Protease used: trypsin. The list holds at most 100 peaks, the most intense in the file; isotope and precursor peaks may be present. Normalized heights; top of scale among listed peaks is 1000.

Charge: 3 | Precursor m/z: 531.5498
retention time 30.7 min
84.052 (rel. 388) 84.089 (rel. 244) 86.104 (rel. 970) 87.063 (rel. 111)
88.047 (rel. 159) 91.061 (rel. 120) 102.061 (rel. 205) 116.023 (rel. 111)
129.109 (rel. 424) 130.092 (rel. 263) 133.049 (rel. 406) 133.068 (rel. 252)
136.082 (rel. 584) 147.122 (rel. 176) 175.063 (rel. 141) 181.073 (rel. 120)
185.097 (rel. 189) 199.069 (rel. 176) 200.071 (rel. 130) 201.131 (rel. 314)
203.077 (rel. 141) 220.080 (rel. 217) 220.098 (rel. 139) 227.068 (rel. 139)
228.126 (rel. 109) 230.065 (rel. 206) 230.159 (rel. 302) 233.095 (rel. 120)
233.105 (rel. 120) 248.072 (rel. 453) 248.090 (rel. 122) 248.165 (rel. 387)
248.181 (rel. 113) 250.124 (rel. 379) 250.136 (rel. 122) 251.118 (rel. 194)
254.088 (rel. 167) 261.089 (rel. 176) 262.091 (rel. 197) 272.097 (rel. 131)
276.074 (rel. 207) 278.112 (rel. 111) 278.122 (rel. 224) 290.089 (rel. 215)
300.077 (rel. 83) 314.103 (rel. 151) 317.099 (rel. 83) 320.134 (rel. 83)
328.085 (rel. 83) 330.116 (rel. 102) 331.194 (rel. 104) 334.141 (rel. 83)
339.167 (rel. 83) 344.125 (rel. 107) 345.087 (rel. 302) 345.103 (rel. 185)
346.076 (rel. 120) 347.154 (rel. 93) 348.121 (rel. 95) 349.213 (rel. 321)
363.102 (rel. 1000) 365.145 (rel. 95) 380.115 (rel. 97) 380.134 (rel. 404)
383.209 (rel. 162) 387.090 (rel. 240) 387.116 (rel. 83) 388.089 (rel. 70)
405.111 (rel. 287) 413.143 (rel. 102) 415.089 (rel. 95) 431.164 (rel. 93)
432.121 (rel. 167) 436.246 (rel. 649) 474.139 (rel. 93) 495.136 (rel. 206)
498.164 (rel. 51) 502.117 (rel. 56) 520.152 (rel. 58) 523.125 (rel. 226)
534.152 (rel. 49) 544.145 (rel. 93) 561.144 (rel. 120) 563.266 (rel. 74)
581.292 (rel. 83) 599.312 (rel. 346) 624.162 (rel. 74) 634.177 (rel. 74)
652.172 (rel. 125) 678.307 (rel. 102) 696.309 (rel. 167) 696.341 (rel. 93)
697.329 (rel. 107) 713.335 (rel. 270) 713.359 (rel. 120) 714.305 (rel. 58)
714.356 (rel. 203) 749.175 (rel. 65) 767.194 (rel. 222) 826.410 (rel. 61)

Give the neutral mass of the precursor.
Neutral mass = 3 × (m/z − 1.00728) = 1591.628 Da.

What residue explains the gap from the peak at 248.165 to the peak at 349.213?
Gap: 101.048 | Match: threonine (T) | Residue mass: 101.048

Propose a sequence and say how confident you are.
C[+57.0215]SDC[+57.0215]EDINYSTTK [99%]

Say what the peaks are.
a2 220.08; b2-H2O 230.07; b2 248.07; y2 248.17; y3-H2O 331.19; b3-H2O 345.09; y3 349.21; b3 363.10; int(DC[+57.0215]E) 405.11; y4 436.25; a4 495.14; b4 523.13; y5-H2O 581.29; y5 599.31; b5-H2O 634.18; b5 652.17; y6-NH3 696.31; y6 713.34; b6-H2O 749.18; b6 767.19

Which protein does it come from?
Large ribosomal subunit protein bL33 (rpmG, P66217, Helicobacter pylori), residues 9 to 21.

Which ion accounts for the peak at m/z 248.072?
m/z: 248.072 | Ion: b2 | Description: the first 2 residues (CS), charge 1+

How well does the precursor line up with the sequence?
Error in ppm: +9.1 (calculated m/z 531.5450).